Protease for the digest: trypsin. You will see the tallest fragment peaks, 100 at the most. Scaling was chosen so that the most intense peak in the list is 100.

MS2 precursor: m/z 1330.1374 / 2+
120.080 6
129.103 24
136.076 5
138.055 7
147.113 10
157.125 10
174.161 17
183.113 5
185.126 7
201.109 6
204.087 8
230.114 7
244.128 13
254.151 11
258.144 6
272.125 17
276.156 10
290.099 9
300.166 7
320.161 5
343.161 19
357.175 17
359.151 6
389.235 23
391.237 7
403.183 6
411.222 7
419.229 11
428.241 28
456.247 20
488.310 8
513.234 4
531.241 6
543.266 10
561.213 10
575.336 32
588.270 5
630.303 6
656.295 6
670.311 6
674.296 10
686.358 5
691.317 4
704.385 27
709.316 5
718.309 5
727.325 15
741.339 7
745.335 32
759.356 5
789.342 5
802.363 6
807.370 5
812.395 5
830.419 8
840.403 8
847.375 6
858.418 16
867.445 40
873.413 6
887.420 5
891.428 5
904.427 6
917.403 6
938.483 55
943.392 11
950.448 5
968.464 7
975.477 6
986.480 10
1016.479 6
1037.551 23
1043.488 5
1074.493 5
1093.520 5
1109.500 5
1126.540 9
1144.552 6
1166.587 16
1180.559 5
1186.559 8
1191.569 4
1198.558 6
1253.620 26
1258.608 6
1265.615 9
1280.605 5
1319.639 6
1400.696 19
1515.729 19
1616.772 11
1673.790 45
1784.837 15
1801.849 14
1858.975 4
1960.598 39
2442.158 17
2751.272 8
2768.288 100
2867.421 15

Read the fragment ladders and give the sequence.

Neutral mass 2658.260 Da (precursor m/z 1330.1374, 2+).

y series (read from the C-terminus; start 19.018, water plus a proton):
y1 147.113: +128.095 = K
y2 276.156: +129.043 = E
y3 389.235: +113.079 = L/I
y4 488.310: +99.075 = V
y5 575.336: +87.026 = S
y6 704.385: +129.049 = E
y7 867.445: +163.060 = Y
y8 938.483: +71.038 = A
y9 1037.551: +99.068 = V
y10 1166.587: +129.036 = E
y11 1253.620: +87.033 = S
y12 1400.696: +147.076 = F
y13 1515.729: +115.033 = D
y14 1616.772: +101.043 = T
y15 1673.790: +57.018 = G
y16 1801.849: +128.059 = Q
MH+ - last y ion: 857.42 = a gap, left open

b series from the N-terminal end, starting value H+ (1.007):
b2 185.126: +184.119 = perhaps A + L/I (order unknown)
b4 357.175: +172.049 = perhaps D + G (order unknown)
b5 456.247: +99.072 = V
b7 630.303: +174.056 = perhaps A + C, or S + S (order unknown)
b8 745.335: +115.032 = D
b9 858.418: +113.083 = L/I
b10 986.480: +128.062 = Q
b11 1043.488: +57.008 = G
b12 1144.552: +101.064 = T

What the steps support is <gap 184.119><gap 172.049>V<gap 174.056>DLQGTDFSEVAYESVLEK; they leave the rest open. Each L may be isoleucine.

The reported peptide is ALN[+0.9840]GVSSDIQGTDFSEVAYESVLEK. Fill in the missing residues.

184.119 Da is AL, whose residues add up to 184.121.
172.049 Da is N[+0.9840]G, whose residues add up to 172.048.
174.056 Da is SS, whose residues add up to 174.064.
Calculated mass 2658.255 Da; observed 2658.260 Da.

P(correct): 0.95
Annotated peaks:
120.080: imm(F)
129.103: y1-H2O
136.076: imm(Y)
147.113: y1
185.126: b2
244.128: int(GVS)
258.144: y2-H2O
272.125: int(N[+0.9840]GV)
276.156: y2
290.099: int(SSD)
357.175: b4
389.235: y3
403.183: int(SSDI)
456.247: b5
488.310: y4
575.336: y5
630.303: b7
704.385: y6
727.325: b8-H2O
745.335: b8
830.419: a9
840.403: b9-H2O
858.418: b9
867.445: y7
938.483: y8
968.464: b10-H2O
986.480: b10
1037.551: y9
1043.488: b11
1093.520: y20-H2O²⁺
1126.540: b12-H2O
1144.552: b12
1166.587: y10
1180.559: y22²⁺
1253.620: y11
1400.696: y12
1515.729: y13
1616.772: y14
1673.790: y15
1784.837: y16-NH3
1801.849: y16